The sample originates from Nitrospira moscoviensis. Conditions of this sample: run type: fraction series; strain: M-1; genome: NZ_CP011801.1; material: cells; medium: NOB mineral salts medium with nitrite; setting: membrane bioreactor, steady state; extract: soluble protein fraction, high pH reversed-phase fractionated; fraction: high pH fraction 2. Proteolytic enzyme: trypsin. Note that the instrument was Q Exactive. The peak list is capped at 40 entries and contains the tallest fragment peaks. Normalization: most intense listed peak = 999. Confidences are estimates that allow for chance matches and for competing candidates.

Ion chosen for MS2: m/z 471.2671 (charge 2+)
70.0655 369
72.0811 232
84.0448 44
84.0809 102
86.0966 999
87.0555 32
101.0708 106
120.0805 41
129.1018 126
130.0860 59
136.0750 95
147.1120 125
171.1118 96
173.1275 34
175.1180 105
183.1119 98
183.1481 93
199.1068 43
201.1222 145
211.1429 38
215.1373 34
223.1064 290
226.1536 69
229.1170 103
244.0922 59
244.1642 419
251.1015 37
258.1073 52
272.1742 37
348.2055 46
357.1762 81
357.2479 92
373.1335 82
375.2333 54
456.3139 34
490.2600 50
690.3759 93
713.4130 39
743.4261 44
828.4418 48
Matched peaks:
86.0966 → imm L/I
244.1642 → y2
70.0655 → imm P
72.0811 → imm V
201.1222 → a2
129.1018 → y1-H2O
147.1120 → y1
101.0708 → imm Q
229.1170 → b2
84.0809 → imm K-NH3
183.1481 → LP-CO internal
357.2479 → y3
373.1335 → DQE internal
357.1762 → b3
226.1536 → y2-H2O
244.0922 → DQ internal
130.0860 → y1-NH3
258.1073 → QE internal
828.4418 → y7
348.2055 → y6-H2O 2+
84.0448 → imm E-H2O
713.4130 → y6
211.1429 → LP internal
456.3139 → y4
Candidates, best first:
1) LDQEVLPK (confidence 0.99)
Theoretical neutral mass: 940.5229 Da; Matched intensity: 75%; Bond coverage: 7 of 7; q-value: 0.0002; From protein: Isoprenyl transferase (ispU, A0A0K2GA60); Location: 21-28; Organism: Nitrospira moscoviensis; Precursor neutral mass: 940.520 Da